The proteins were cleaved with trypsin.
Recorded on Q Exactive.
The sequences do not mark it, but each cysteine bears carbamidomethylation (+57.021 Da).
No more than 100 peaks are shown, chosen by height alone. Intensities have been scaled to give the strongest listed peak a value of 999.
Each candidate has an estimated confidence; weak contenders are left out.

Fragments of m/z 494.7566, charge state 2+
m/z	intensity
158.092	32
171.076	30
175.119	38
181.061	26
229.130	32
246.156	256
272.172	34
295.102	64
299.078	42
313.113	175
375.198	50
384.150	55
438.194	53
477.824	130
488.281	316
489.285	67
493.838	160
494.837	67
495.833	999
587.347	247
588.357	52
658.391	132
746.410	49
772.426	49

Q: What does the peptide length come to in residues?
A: It has 9 residues.

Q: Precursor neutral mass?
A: Applying (m/z − 1.00728) × 2 yields 987.499 Da.

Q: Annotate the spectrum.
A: 488.281 y4, 246.156 y2, 587.347 y5, 313.113 b3-H2O, 658.391 y6, 489.285 y4 isotope, 384.150 b4-H2O, 375.198 y3, 772.426 y7, 175.119 y1, 158.092 y1-NH3, 229.130 y2-NH3

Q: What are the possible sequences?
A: ESNAVLEAR (firm)